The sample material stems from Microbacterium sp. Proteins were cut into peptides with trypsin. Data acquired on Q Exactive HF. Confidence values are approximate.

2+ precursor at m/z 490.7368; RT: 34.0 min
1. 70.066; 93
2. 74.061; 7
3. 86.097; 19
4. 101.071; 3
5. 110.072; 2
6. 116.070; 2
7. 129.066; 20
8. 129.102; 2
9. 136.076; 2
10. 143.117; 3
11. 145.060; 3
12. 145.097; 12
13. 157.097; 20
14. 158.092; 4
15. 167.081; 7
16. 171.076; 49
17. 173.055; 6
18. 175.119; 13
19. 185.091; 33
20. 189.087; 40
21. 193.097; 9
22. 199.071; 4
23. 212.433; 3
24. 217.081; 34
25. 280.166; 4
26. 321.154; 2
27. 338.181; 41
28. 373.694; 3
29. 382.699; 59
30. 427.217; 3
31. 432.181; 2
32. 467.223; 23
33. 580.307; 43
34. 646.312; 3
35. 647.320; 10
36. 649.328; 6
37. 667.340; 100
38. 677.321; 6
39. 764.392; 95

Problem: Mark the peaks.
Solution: 667.34 = y5; 764.39 = y6; 70.07 = imm(P); 382.70 = y6++; 580.31 = y4; 338.18 = y2; 189.09 = a2; 217.08 = b2; 185.09 = internal PS; 467.22 = y3; 157.10 = internal PS-CO; 86.10 = imm(L/I); 175.12 = y1; 74.06 = a1; 167.08 = internal PS-H2O; 649.33 = y5-H2O; 158.09 = y1-NH3; 199.07 = b2-H2O; 427.22 = internal PSIE; 373.69 = y6-H2O++; 136.08 = imm(Y); 321.15 = y2-NH3

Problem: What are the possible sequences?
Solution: TDPSIEYR
Certainty: 99%

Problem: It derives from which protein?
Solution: Uncharacterized protein (NMQ05_08205, A0ACD4BA74, Microbacterium maritypicum), residues 154 to 161; number of other genes with the same peptide: 1.

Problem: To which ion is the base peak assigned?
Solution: The peak at m/z 667.340 is the ion y5, which here means the last 5 residues (SIEYR), charge 1+.

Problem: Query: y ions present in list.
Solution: y1, y2, y3, y4, y5 and y6.

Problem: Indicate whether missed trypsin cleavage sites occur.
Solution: No site was missed.